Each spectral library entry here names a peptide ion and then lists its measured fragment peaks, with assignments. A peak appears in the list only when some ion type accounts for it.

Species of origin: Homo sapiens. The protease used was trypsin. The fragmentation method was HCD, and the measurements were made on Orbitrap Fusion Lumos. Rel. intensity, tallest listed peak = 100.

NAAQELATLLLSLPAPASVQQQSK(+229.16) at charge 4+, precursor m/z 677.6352
1201.668,27 y9
1033.581,22 y7
946.545,19 y6
912.478,19 b9
894.467,34 b9-H2O
847.485,58 y5
830.459,36 y5-NH3
799.397,14 b8
782.377,13 b8-NH3
781.385,38 b8-H2O
719.427,64 y4
702.397,27 y4-NH3
701.413,10 y4-H2O
685.385,26 y11++
636.866,10 y10++
627.302,11 b6
601.341,63 y9++
592.829,12 y9-NH3++
591.366,68 y3
574.341,14 y3-NH3
514.220,11 b5
483.255,20 int. PASVQ
463.308,100 y2
424.217,12 int. PAPAS
415.238,18 y5-H2O++
385.182,11 b4
376.276,60 y1
371.191,11 int. QEL
355.197,11 int. PASV
351.209,14 y4-H2O++
337.187,43 int. PAPA
266.151,21 int. PAP
257.124,21 b3
256.129,43 int. PAS
240.098,17 b3-NH3
238.118,27 int. PAS-H2O
230.170,30 whole tag
186.087,23 b2
169.097,48 int. PA
158.092,20 a2
141.102,36 int. PA-CO
Confidence: 0.99

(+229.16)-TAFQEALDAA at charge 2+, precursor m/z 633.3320
1105.572,14 b8
990.546,7 b7
962.551,2 a7
877.462,82 b6
860.437,8 b6-NH3
859.452,4 b6-H2O
849.468,10 a6
806.426,100 b5
789.399,6 b5-NH3
778.430,15 a5
677.383,77 b4
649.388,9 a4
549.324,86 b3
521.329,7 a3
429.198,2 int. EALD
405.179,2 int. FQE
402.256,40 b2
374.262,2 a2
331.218,7 b1
300.156,11 int. ALD
258.109,10 y3-H2O
230.170,8 whole tag
229.118,12 int. LD
201.123,3 int. LD-CO
201.087,2 int. EA
187.071,9 int. DA
185.128,5 int. AL
183.076,1 int. EA-H2O
173.092,2 int. EA-CO
161.092,10 y2
159.076,15 int. DA-CO
157.133,7 int. AL-CO
120.081,15 immonium F
Confidence: 0.99